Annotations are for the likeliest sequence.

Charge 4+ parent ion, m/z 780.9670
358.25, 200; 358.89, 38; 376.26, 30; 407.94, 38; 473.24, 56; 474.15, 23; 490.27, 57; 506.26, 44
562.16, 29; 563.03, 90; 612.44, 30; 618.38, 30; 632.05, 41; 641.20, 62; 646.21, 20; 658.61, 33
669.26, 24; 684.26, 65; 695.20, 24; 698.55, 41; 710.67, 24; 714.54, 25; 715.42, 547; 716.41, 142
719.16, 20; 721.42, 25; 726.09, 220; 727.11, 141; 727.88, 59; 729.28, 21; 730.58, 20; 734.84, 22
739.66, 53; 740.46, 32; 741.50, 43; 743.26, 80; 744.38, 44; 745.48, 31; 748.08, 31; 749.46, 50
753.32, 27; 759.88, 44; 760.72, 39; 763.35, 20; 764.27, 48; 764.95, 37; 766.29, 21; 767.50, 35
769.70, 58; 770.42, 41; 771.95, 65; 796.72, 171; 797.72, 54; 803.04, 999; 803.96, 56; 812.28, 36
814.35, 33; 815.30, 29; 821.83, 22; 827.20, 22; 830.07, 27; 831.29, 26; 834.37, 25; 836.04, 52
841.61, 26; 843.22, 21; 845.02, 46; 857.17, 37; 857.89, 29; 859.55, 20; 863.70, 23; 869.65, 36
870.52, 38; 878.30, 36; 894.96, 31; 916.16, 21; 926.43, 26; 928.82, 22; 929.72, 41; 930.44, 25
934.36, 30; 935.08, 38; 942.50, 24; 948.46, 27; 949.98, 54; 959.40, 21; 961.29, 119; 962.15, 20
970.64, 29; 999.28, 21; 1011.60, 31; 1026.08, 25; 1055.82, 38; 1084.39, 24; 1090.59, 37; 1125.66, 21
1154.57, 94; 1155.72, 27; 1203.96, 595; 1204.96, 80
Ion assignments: y1-H2O or y4++ 358.25 | y1 376.26 | y2 490.27 | b8++ 563.03 | y3 618.38 | y4 715.42 | y4 iso1 716.41 | b11++ 726.09 | b5 770.42 | b17+++ 803.04 | y6 942.50 | b13++ 961.29 | b7 1011.60 | b16++ 1154.57 | b17++ 1203.96
Sequence: [+42.0106]-AALK[+229.1629]DQLIVNLLK[+229.1629]EEQVPQNK[+229.1629]
Assignment confidence: 0.99
Elemental formula: C132[13C]12H245N32[15N]3O40 | Monoisotopic mass: 3119.8527 Da | Intensity explained: 50% | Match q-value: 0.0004 | Order taken from the database: A1-D5, Q6-L7, V9-L11, L12-K13

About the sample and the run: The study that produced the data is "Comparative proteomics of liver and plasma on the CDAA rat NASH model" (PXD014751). The analysed material came from Rattus norvegicus. Rats were fed a choline-deficient L-amino acid-defined (CDAA) diet with cholesterol to induce NASH or a choline-supplemented (CSAA) control diet, and liver and plasma were profiled by TMT proteomics at 12 weeks to find fibrosis-predictive plasma biomarkers. Healthy and diseased animals were distributed equally across TMT plexes, and the results were integrated with liver RNA-Seq and histology. Sample conditions: strain: Han Wistar (RjHan:WI); time: 12 weeks on diet; diet: CDAA and CSAA animals mixed in one TMT plex. Protein cleavage by trypsin. Spectra were acquired by CID fragmentation; the instrument was Orbitrap Fusion Lumos. Fragment tolerance: 0.5 m/z.